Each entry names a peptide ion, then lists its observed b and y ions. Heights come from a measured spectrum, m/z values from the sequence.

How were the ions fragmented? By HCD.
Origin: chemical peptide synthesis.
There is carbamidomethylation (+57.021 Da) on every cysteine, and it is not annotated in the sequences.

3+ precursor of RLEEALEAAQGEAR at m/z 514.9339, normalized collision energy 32
175.119/183 (y1)
246.156/202 (y2)
264.642/8 (b4²⁺)
270.192/11 (b2)
280.643/80 (y5²⁺)
300.161/68 (b5²⁺)
316.162/46 (y6²⁺)
351.680/14 (y7²⁺)
356.703/99 (b6²⁺)
375.199/68 (y3)
399.235/47 (b3)
421.224/179 (b7²⁺)
432.220/1000 (y4)
456.743/73 (b8²⁺)
492.261/11 (b9²⁺)
528.278/214 (b4)
560.279/686 (y5)
584.801/18 (b11²⁺)
599.315/947 (b5)
631.316/554 (y6)
702.353/446 (y7)
712.399/669 (b6)
831.396/184 (y8)
841.441/732 (b7)
912.479/277 (b8)
944.480/14 (y9)
983.516/102 (b9)

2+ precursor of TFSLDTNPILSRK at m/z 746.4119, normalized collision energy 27
147.113/67 (y1)
249.123/496 (b2)
303.214/44 (y2)
336.155/324 (b3)
390.246/278 (y3)
464.782/68 (y8²⁺)
503.330/215 (y4)
522.296/59 (y9²⁺)
564.266/198 (b5)
578.838/213 (y10²⁺)
616.414/65 (y5)
622.354/1000 (y11²⁺)
665.314/77 (b6)
673.359/33 (b12²⁺)
695.888/212 (y12²⁺)
713.467/927 (y6)
779.357/65 (b7)
827.510/356 (y7)
876.410/34 (b8)
928.557/575 (y8)
989.494/28 (b9)
1043.584/642 (y9)
1156.668/223 (y10)
1243.700/728 (y11)
1345.711/64 (b12)

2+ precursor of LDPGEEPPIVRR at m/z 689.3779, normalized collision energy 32
175.119/48 (y1)
229.118/4 (b2)
369.243/105 (y6²⁺)
433.764/21 (y7²⁺)
498.285/6 (y8²⁺)
526.796/10 (y9²⁺)
575.322/1000 (y10²⁺)
632.836/8 (y11²⁺)
640.425/12 (y5)
641.278/7 (b6)
737.478/72 (y6)
866.521/5 (y7)
995.563/4 (y8)
1052.585/8 (y9)
1149.637/6 (y10)

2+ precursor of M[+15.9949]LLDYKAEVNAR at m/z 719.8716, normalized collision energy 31
175.119/185 (y1)
246.156/35 (y2)
261.127/542 (b2)
360.199/88 (y3)
374.211/405 (b3)
394.225/50 (y7²⁺)
459.267/204 (y4)
475.756/195 (y8²⁺)
489.238/307 (b4)
533.270/187 (y9²⁺)
588.310/313 (y5)
589.812/423 (y10²⁺)
646.354/148 (y11²⁺)
652.301/54 (b5)
659.347/1000 (y6)
787.442/625 (y7)
851.433/52 (b7)
950.505/617 (y8)
980.476/29 (b8)
1065.532/778 (y9)
1178.616/436 (y10)
1264.624/24 (b11)
1291.700/36 (y11)

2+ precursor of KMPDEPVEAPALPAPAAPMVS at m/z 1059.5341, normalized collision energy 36
106.050/5 (y1)
205.118/164 (y2)
260.143/29 (b2)
336.159/103 (y3)
357.195/11 (b3)
433.212/1000 (y4)
472.222/37 (b4)
504.249/170 (y5)
547.763/30 (b10²⁺)
583.282/52 (b11²⁺)
601.265/59 (b5)
639.824/43 (b12²⁺)
672.339/295 (y7)
688.350/45 (b13²⁺)
698.318/23 (b6)
723.869/31 (b14²⁺)
743.376/29 (y8)
772.395/22 (b15²⁺)
797.386/45 (b7)
807.913/18 (b16²⁺)
840.428/122 (y9)
926.429/85 (b8)
997.466/227 (b9)
1094.519/18 (b10)
1121.602/16 (y12)
1165.556/104 (b11)
1278.640/241 (b12)
1446.730/71 (b14)

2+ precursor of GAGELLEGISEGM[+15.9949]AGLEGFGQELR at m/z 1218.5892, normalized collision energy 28
175.119/453 (y1)
288.203/211 (y2)
315.130/206 (b4)
417.246/266 (y3)
428.214/410 (b5)
541.298/233 (b6)
602.326/790 (y5)
670.341/336 (b7)
727.362/421 (b8)
749.394/165 (y6)
806.416/1000 (y7)
840.446/281 (b9)
927.478/203 (b10)
935.458/335 (y8)
1105.564/680 (y10)
1176.601/496 (y11)
1380.658/624 (y13)
1509.700/309 (y14)
1596.732/1000 (y15)
1766.838/588 (y17)

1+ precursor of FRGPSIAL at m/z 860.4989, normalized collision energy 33
304.177/1000 (b2)
361.198/454 (b3)
500.308/256 (y5)
557.329/155 (y6)
658.367/237 (b6)
713.430/154 (y7)
729.404/416 (b7)

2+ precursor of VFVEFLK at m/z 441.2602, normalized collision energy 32
147.113/175 (y1)
247.144/344 (b2)
260.197/202 (y2)
318.192/17 (y5²⁺)
346.213/13 (b3)
391.726/28 (y6²⁺)
407.265/284 (y3)
475.255/17 (b4)
536.308/292 (y4)
635.376/1000 (y5)
782.445/652 (y6)

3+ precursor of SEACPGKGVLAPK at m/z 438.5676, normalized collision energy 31
147.113/69 (y1)
214.647/6 (y4²⁺)
217.082/430 (b2)
244.166/482 (y2)
288.119/46 (b3)
315.203/92 (y3)
356.739/21 (y7²⁺)
385.250/27 (y8²⁺)
428.287/73 (y4)
433.777/1000 (y9²⁺)
448.150/14 (b4)
513.792/288 (y10²⁺)
527.355/15 (y5)
549.310/550 (y11²⁺)
584.377/149 (y6)
613.832/135 (y12²⁺)
712.472/29 (y7)
769.493/81 (y8)
787.340/17 (b8)
866.546/548 (y9)
886.409/10 (b9)

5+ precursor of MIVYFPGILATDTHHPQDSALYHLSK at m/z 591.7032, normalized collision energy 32
147.113/152 (y1)
234.145/356 (y2)
242.648/38 (y4²⁺)
245.132/1000 (b2)
324.179/47 (y5²⁺)
344.200/335 (b3)
347.229/263 (y3)
380.721/62 (y6²⁺)
416.240/38 (y7²⁺)
420.219/57 (y11³⁺)
459.756/27 (y8²⁺)
465.905/26 (y12³⁺)
484.288/307 (y4)
507.264/154 (b4)
511.592/31 (y13³⁺)
517.269/31 (y9²⁺)
545.274/92 (y14³⁺)
583.617/64 (y15³⁺)
617.299/406 (y16³⁺)
629.825/595 (y11²⁺)
640.978/411 (y17³⁺)
647.351/345 (y5)
654.332/285 (b5)
678.673/202 (y18³⁺)
679.668/45 (b18³⁺)
698.354/206 (y12²⁺)
716.367/56 (y19³⁺)
735.375/84 (y20³⁺)
760.435/207 (y6)
766.884/91 (y13²⁺)
767.726/747 (y21³⁺)
780.400/36 (b14²⁺)
808.406/267 (b7)
816.748/203 (y22³⁺)
817.408/530 (y14²⁺)
831.472/101 (y7)
874.921/230 (y15²⁺)
918.504/268 (y8)
921.490/166 (b8)
925.445/475 (y16²⁺)
960.964/705 (y17²⁺)
1017.506/452 (y18²⁺)
1018.999/78 (b18²⁺)
1033.531/179 (y9)
1074.048/48 (y19²⁺)
1102.558/137 (y20²⁺)
1151.085/90 (y21²⁺)
1161.590/27 (y10)
1258.643/429 (y11)
1395.702/64 (y12)